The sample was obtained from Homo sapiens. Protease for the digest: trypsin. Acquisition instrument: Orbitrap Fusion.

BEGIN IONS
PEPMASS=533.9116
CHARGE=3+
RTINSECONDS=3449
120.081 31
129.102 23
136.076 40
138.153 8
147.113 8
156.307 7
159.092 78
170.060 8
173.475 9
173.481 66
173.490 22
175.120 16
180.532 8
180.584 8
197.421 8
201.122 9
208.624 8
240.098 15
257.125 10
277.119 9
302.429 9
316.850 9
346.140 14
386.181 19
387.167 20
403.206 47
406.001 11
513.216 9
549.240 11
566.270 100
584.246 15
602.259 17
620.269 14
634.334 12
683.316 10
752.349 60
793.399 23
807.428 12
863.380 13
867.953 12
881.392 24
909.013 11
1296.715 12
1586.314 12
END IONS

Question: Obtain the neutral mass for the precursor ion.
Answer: The value is 1598.713 Da, the product of (m/z − 1.00728) and 3.

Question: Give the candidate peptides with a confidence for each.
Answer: QQFESVEWYNNR, high

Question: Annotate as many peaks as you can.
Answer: {"Imm-F": 120.081, "Imm-Y": 136.076, "Imm-W": 159.092, "y1": 175.120, "b2-NH3": 240.098, "b2": 257.125, "int(FE)": 277.119, "b3-H2O": 386.181, "b3-NH3": 387.167, "y3": 403.206, "y4-NH3": 549.240, "y4": 566.270, "b5-H2O": 602.259, "b5": 620.269, "y5": 752.349, "y6-H2O": 863.380, "y6": 881.392}

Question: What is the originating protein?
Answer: Endoribonuclease Dicer (DICER1, Q9UPY3), residues 393 to 404.